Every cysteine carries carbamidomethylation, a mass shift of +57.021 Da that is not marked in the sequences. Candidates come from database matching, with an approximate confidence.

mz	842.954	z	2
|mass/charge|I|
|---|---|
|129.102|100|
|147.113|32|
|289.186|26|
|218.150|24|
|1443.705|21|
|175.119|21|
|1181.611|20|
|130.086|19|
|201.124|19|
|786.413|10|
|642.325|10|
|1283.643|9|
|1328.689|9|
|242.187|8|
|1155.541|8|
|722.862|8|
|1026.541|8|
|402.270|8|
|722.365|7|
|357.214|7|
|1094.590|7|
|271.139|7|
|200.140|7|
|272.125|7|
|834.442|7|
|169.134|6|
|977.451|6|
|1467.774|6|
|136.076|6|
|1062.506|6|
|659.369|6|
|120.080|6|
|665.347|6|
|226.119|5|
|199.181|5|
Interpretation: LKDFSANHLQEIAAK, 99%
Modifications: none; Theoretical neutral mass: 1683.8944 Da; Bond coverage: 10 of 14; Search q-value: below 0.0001; Species: Dreissena polymorpha; Precursor neutral mass: 1683.893 Da; Stretches of unproven order: A6-L9, Q10-E11
Peak annotations:
147.11 → y1
218.15 → y2
289.19 → y3
402.27 → y4
659.37 → y6
1094.59 → y10
1181.61 → y11
1328.69 → y12
1443.71 → y13
722.37 → y13^2
786.41 → y14^2
242.19 → b2
357.21 → b3
1026.54 → b9
1283.64 → b11
642.33 → b11^2
1467.77 → b13
129.10 → y1-H2O
130.09 → y1-NH3
200.14 → y2-H2O
201.12 → y2-NH3
834.44 → parent-NH3^2
120.08 → Imm-F
722.86 → y13^2 isotope

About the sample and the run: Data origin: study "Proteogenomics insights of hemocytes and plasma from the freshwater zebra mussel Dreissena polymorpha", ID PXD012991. The origin of the sample is Dreissena polymorpha. The proteins were cleaved with trypsin. Instrument = Q Exactive.